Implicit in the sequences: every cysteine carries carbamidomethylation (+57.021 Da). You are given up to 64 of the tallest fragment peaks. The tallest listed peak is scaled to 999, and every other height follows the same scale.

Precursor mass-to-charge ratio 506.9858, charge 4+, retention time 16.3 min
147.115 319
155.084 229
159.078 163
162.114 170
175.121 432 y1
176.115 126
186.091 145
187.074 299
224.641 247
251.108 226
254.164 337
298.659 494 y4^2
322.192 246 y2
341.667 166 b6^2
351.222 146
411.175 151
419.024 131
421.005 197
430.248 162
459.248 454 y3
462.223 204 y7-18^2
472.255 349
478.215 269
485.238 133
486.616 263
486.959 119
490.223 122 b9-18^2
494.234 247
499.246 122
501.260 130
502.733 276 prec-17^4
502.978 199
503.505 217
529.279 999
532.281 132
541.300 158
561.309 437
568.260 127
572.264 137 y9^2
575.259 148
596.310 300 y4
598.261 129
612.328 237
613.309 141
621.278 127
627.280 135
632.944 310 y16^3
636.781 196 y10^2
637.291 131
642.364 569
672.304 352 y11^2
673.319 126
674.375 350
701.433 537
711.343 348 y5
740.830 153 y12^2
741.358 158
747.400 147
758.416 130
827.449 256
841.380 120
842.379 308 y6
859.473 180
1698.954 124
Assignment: KSEEAHAEDSVMDHHFR, probability 99%
Modified residues: none
Backbone bonds with an ion: 11 of 16
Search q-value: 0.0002
Organism: Homo sapiens
Stretches of unproven order: S2-A5, D9-V11

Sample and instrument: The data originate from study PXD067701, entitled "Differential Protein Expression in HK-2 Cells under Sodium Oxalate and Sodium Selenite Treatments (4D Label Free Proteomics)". Sample origin: Homo sapiens. Sample conditions: strain: HK-2; material: cells; treatment: sodium oxalate. Proteins were subjected to digestion with trypsin. Which instrument and fragmentation? Q Exactive and HCD.